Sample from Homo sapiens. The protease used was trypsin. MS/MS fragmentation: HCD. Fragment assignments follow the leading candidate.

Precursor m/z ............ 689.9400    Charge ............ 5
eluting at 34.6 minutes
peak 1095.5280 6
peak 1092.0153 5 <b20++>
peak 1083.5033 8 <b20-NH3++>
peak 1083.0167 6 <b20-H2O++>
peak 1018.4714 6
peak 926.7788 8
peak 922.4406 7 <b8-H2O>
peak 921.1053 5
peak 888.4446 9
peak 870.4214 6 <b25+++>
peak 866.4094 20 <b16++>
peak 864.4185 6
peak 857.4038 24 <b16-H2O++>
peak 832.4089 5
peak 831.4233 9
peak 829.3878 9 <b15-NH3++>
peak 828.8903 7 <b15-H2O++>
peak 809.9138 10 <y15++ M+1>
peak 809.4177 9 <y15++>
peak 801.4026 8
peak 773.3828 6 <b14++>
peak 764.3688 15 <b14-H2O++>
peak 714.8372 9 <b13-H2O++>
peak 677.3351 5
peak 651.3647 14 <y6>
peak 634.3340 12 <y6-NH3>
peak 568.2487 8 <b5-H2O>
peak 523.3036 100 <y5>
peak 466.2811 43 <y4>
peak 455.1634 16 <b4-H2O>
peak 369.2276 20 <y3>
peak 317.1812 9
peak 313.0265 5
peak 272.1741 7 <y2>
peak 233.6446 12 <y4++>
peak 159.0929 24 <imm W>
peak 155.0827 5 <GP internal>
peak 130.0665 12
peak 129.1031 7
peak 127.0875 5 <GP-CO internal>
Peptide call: EPMDLKPEPHSQGVEGPPQEKGPGSWQGPPPR, probability 90%
PTMs: none
Calculated mass: 3444.6521 Da
Cleavages seen: 10 of 31
Protein match: E3 ubiquitin-protein ligase RNF25 (RNF25, Q96BH1)
Residues: 381-412
Organism: Homo sapiens
Observed mass: 3444.664 Da
Order not shown by the fragments: E1-V14, E15-G16, P18-E20, K21-S25, P31-R32